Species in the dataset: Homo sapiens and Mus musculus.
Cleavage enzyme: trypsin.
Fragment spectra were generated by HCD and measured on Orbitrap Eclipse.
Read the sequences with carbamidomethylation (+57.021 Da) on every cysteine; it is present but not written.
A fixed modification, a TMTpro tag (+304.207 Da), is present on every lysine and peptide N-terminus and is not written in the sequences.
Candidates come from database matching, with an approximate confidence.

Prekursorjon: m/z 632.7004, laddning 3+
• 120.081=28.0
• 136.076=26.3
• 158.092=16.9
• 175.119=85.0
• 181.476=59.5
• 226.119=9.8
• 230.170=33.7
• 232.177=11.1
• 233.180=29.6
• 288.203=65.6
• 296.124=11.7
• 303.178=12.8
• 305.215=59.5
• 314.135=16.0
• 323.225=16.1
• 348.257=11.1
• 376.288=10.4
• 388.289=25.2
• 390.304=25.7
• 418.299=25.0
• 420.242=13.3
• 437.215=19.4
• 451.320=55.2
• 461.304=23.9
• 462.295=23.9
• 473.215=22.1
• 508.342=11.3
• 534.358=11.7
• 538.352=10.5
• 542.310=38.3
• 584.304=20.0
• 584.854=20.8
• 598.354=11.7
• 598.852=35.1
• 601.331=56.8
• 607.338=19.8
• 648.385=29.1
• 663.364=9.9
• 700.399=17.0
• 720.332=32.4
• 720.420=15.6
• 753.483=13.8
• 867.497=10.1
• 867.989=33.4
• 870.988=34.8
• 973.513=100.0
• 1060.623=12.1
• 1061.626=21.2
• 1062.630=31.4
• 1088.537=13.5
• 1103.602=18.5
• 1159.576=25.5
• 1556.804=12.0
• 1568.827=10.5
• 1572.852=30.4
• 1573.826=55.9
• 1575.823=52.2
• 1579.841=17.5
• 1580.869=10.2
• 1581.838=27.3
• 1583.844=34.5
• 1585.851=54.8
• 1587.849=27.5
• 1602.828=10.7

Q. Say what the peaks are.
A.
175.119  y1
288.203  y2
601.331  y5
700.399  y6
973.513  y8
1088.537  y9
1159.576  y10
462.295  b3^2
542.310  b4^2
598.852  b5^2
648.385  b6^2
158.092  y1-NH3
584.304  y5-NH3
296.124  internal PSE-H2O
314.135  internal PSE
305.215  cleaved tag

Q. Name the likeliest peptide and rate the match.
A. KADCLVPSEIR
Assignment confidence: 99%
Lower-ranked matches: none